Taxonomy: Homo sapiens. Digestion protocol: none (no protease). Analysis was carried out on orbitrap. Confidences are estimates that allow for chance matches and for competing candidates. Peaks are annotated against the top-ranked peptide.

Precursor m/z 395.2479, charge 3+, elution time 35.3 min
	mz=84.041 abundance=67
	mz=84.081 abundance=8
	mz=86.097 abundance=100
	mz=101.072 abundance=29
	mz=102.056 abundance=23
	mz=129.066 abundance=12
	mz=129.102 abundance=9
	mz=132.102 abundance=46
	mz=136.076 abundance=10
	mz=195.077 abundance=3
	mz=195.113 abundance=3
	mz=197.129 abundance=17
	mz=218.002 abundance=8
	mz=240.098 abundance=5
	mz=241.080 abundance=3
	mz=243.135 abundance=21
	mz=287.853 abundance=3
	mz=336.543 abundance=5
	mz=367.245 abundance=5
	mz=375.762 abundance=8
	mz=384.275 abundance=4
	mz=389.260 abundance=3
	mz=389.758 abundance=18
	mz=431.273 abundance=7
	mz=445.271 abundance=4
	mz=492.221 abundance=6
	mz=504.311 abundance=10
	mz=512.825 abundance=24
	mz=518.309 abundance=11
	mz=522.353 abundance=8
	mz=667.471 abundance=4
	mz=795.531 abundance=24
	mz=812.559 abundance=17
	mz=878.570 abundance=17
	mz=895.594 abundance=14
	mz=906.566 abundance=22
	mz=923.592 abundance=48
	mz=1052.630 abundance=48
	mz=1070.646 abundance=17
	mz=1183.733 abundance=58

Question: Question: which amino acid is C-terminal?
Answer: L/I = leucine or isoleucine.

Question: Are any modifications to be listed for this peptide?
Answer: No modifications to list.

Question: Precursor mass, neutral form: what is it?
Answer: 1182.722 Da, the result of (m/z minus 1.00728) times 3.

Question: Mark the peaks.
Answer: {"132.10": "y1 +L", "667.47": "b5", "795.53": "b6 +Q", "923.59": "b7 +Q", "1052.63": "b8 +E", "243.14": "y2-H2O", "522.35": "b4-NH3", "389.26": "b6-H2O(2+)", "389.76": "b6-NH3(2+)", "906.57": "b7-NH3", "518.31": "b8-NH3(2+)", "895.59": "a7", "1183.73": "precursor", "84.08": "immonium K-NH3", "86.10": "immonium L/I", "101.07": "immonium Q", "102.06": "immonium E"}

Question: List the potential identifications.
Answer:
1) RLRLKQQEL, 98%

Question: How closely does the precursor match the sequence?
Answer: From the calculated m/z, 395.2472, an error of +1.8 ppm follows.